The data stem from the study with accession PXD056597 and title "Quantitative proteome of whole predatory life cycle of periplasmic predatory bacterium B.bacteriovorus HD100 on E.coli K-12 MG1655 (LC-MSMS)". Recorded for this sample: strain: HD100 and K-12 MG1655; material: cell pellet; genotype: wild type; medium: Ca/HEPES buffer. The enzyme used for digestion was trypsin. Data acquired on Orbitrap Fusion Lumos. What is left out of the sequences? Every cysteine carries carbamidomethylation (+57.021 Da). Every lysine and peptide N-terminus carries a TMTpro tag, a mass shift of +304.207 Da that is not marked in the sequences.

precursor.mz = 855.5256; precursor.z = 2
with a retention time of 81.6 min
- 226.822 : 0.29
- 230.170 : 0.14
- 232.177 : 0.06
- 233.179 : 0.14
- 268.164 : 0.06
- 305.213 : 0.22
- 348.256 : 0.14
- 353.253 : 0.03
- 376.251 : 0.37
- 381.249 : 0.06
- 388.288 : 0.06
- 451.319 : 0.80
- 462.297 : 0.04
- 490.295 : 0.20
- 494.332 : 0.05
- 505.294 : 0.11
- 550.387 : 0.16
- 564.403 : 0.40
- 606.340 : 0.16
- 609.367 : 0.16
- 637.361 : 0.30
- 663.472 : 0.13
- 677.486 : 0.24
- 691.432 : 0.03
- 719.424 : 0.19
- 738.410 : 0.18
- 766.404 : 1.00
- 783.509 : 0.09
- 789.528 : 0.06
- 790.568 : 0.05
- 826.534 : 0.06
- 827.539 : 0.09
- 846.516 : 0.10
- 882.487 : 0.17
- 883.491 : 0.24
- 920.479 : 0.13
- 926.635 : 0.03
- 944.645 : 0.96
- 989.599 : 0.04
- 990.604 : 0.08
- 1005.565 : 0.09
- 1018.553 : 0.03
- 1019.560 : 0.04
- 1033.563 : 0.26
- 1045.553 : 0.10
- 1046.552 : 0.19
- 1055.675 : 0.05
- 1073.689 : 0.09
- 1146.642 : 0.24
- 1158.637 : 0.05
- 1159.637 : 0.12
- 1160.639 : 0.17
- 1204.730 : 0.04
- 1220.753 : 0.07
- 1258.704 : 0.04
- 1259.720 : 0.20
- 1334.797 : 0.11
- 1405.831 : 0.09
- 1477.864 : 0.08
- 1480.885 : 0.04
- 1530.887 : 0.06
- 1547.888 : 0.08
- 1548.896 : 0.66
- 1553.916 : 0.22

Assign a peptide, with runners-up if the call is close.
ANFEPGLILK
Estimated confidence: near certain, 99%
Lower-ranked matches: -

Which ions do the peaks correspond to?
766.404 -> b4 | 944.645 -> y6 | 451.319 -> y1 | 564.403 -> y2 | 376.251 -> b1 | 637.361 -> b3 | 1033.563 -> b7 | 677.486 -> y3 | 1146.642 -> b8 | 305.213 -> whole tag | 1259.720 -> b9 | 490.295 -> b2 | 738.410 -> a4 | 609.367 -> a3 | 348.256 -> a1 | 920.479 -> b6 | 1334.797 -> y9 | 846.516 -> p-H2O 2+ | 1073.689 -> y7 | 1005.565 -> a7 | 1220.753 -> y8 | 381.249 -> int. PGLI | 268.164 -> int. PGL | 790.568 -> y4 | 494.332 -> int. PGLIL | 1055.675 -> y7-H2O | 462.297 -> a2

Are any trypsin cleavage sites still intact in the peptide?
There are none.

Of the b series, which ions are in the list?
b1, b2, b3, b4, b6, b7, b8 and b9.

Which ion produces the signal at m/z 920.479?
The signal at m/z 920.479 corresponds to b6, namely the first 6 residues (ANFEPG), charge 1+.

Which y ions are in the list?
y1, y2, y3, y4, y6, y7, y8 and y9.